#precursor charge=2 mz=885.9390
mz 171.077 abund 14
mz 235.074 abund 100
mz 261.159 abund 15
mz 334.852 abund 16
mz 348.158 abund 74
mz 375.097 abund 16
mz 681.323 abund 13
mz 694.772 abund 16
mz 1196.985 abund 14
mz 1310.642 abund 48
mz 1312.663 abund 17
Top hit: SM[Oxidation]IIPFNATVEQYNK (strong)
Calculated mass: 1769.8658 Da; Precursor error: -1.3 ppm; Residues whose order the peaks leave open: S1-M2, P5-V10, E11-Y13, N14-K15
Peaks accounted for:
mz,ion
171.077,b(2)-CH4SO
235.074,b(2)
261.159,y(2)
348.158,b(3)
681.323,y(5)
1310.642,y(11)

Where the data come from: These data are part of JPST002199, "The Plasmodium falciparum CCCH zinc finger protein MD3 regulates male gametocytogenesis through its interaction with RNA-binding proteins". The sample: organism: Plasmodium falciparum. The proteins underwent trypsin digestion. Tandem mass spectra were obtained by HCD.